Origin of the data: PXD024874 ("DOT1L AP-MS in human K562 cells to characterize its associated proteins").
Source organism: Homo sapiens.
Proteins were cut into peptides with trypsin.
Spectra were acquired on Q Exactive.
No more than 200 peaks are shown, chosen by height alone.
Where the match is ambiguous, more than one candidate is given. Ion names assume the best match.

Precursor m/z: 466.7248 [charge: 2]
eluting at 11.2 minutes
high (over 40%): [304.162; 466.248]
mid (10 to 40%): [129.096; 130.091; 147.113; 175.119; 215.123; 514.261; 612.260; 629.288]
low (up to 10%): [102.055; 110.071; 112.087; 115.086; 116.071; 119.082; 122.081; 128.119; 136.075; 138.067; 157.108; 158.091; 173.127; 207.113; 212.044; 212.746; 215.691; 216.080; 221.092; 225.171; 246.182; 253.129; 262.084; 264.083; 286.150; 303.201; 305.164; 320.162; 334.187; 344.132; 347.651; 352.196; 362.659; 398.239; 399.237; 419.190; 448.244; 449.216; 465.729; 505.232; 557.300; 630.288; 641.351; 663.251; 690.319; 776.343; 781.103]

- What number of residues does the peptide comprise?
  7 residues.

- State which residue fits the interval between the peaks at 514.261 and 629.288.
  Gap 115.027: aspartate (D), residue mass 115.027.

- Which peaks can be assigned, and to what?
  y(1) +R: 175.119
y(2) +E: 304.162
y(3) +D: 419.190
y(5) +ED: 663.251
y(6) +L: 776.343
b(3) +RLE: 399.237
b(4) +D: 514.261
b(5) +D: 629.288
y(1)-H2O: 157.108
y(1)-NH3: 158.091
y(2)-H2O: 286.150
b(5)-NH3: 612.260
imm E: 102.055
imm R-NH3: 112.087
y(2) M+1: 305.164
b(5) M+1: 630.288

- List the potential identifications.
  RLEDDER - near certain, 99%